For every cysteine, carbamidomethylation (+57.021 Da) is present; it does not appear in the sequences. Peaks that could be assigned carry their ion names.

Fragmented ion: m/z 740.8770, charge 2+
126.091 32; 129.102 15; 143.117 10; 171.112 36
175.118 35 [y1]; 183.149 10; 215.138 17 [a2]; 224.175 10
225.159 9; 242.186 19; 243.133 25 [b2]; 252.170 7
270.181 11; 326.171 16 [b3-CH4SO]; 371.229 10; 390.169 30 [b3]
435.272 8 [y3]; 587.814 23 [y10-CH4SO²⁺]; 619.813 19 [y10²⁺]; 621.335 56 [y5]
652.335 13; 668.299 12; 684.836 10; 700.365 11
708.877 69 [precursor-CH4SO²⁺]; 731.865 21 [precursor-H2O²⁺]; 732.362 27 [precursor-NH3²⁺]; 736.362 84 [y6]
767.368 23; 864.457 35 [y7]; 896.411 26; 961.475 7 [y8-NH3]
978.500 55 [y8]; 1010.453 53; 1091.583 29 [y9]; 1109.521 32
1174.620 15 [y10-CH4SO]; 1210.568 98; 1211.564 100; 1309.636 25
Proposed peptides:
1) IEM(+15.99)INKN(+0.98)GEIFR, probability 99%
Modifications: oxidation on M3 and deamidation on N7
Error: +0.2 ppm
Share of listed intensity explained: 50%
Backbone bonds with an ion: 8 of 11
Protein: Peptidase, subfamily S1B unassigned peptidases (Fjoh_0019, A5FP10)
Protein's organism: Flavobacterium johnsoniae

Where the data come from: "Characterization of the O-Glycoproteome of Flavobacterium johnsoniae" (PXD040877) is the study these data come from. Species of origin: Flavobacterium johnsoniae UW101. Experimental condition: strain: UW101; extract: SDS-PAGE gel bands, trypsin digest. Proteolysis was carried out with trypsin. What were the spectra measured on? Orbitrap Fusion Lumos.